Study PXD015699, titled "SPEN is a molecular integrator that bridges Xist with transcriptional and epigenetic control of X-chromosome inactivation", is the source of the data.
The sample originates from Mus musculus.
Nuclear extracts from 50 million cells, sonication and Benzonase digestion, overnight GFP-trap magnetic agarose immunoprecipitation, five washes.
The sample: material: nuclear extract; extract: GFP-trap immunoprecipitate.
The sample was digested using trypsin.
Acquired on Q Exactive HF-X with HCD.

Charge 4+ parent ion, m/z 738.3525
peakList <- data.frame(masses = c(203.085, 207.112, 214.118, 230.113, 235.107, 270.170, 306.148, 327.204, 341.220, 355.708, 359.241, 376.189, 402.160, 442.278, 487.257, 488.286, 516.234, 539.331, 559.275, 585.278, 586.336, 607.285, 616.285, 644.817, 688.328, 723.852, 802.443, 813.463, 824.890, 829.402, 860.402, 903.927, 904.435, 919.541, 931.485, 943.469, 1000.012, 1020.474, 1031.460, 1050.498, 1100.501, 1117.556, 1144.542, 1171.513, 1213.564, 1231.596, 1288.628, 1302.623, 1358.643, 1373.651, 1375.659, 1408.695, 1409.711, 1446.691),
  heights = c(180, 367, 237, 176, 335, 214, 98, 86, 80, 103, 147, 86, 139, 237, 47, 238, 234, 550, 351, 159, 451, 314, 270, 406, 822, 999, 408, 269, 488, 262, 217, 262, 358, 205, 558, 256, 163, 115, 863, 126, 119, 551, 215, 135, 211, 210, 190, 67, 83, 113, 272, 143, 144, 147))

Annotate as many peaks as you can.
int. AM = 203.085, a2 = 207.112, int. AAA = 214.118, int. SAA = 230.113, b2 = 235.107, b3 = 306.148, y3 = 359.241, y4 = 488.286, b10++ = 516.234, b6 = 585.278, b12-H2O++ = 607.285, b12++ = 616.285, y11++ = 644.817, y12++ = 688.328, y13++ = 723.852, y7 = 802.443, y15++ = 824.890, b8 = 829.402, b18++ = 860.402, y17++ = 903.927, y17++ 13C = 904.435, y8 = 931.485, b10 = 1031.460, y9 = 1117.556, b11 = 1144.542, b12-H2O = 1213.564, y11 = 1288.628, b13 = 1302.623, y26++ = 1358.643, b14 = 1373.651, y12 = 1375.659, y13 = 1446.691

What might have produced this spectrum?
{"YAAAAHMLSDISAAMASGNWEDAKELAR": "99%"}

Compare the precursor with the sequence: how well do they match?
The calculated value is m/z 738.3510, and the resulting error is +2.0 ppm.

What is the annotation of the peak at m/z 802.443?
Ion y7 is the peak at m/z 802.443: the last 7 residues (DAKELAR), charge 1+.